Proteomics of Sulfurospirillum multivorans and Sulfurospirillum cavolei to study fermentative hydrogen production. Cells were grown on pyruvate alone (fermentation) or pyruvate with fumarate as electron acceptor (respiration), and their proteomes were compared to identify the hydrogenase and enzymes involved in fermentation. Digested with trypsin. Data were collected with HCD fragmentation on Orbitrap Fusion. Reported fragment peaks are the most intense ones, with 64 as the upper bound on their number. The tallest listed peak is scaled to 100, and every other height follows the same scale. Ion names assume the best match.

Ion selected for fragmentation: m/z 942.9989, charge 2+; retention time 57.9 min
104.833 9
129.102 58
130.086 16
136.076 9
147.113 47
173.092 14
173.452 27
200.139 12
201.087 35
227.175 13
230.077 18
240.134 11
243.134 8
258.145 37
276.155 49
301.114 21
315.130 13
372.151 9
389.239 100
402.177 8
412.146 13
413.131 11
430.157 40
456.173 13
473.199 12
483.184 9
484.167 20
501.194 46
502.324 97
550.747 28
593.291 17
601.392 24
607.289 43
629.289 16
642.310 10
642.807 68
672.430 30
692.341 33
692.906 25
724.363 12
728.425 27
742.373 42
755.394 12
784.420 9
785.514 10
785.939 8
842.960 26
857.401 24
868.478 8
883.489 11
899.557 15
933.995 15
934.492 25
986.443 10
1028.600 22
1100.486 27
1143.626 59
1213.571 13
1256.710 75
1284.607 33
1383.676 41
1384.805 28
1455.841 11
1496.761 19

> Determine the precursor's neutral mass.
It is 1883.983 Da, since (m/z − 1.00728) × 2 gives that value.

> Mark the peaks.
147.11 y1, 276.16 y2, 389.24 y3, 502.32 y4, 601.39 y5, 672.43 y6, 785.51 y7, 899.56 y8, 1028.60 y9, 1143.63 y10, 1256.71 y11, 1384.81 y12, 692.91 y12^2, 1455.84 y13, 728.43 y13^2, 785.94 y14^2, 842.96 y15^2, 201.09 b2, 315.13 b3, 430.16 b4, 501.19 b5, 629.29 b6, 742.37 b7, 857.40 b8, 986.44 b9, 1100.49 b10, 550.75 b10^2, 1213.57 b11, 607.29 b11^2, 1284.61 b12, 642.81 b12^2, 1383.68 b13, 692.34 b13^2, 1496.76 b14, 129.10 y1-H2O, 130.09 y1-NH3, 258.15 y2-H2O, 412.15 b4-H2O, 413.13 b4-NH3, 483.18 b5-H2O, 484.17 b5-NH3, 724.36 b7-H2O, 173.09 a2, 473.20 a5, 934.00 precursor-H2O^2, 934.49 precursor-NH3^2, 200.14 int AK, 227.18 int IL, 230.08 int ND, 243.13 int LE, 301.11 int NDA

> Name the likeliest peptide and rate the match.
AENDAKLDENIAVILEK
How sure: 99%
Alternatives: none

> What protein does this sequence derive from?
D-lactate dehydrogenase (cytochrome) (SMUL_0787, A0AA86DYV9, Sulfurospirillum multivorans), residues 340 to 356.